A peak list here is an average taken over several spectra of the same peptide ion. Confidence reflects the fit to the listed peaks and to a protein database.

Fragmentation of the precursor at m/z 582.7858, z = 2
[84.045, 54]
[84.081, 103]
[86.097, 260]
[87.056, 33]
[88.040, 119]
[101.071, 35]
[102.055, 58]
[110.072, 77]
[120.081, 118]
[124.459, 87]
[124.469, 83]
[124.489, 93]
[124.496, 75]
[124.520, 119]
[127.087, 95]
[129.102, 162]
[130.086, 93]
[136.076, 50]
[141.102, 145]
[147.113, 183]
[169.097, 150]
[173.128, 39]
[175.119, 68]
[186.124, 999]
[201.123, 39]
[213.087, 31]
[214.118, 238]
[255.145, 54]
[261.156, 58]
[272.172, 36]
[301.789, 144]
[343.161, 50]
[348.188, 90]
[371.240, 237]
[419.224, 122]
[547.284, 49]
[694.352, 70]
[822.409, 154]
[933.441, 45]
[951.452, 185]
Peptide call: NVEGAFQASNK
Posterior probability: 99%
Alternatives: nothing close
Calculated monoisotopic mass: 1163.5571 Da | Explained intensity: 59% | Protein: Uncharacterized lipoprotein YajG (yajG, P0ADA5) | Protein's organism: Escherichia coli | Residues the ladder does not order: N1-V2, G4-A5
Assignments: 147.113 = y1+ | 261.156 = y2+ | 348.188 = y3+ | 419.224 = y4+ | 547.284 = y5+ | 694.352 = y6+ | 822.409 = y8+ | 951.452 = y9+ | 214.118 = b2+ | 343.161 = b3+ | 129.102 = y1-H2O+ | 130.086 = y1-NH3+ | 933.441 = y9-H2O+ | 87.056 = a1+ | 186.124 = a2+ | 84.045 = immonium E-H2O | 84.081 = immonium K-NH3 | 101.071 = immonium Q | 102.055 = immonium E | 120.081 = immonium F

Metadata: The sample material stems from Escherichia coli. Fragmentation by HCD.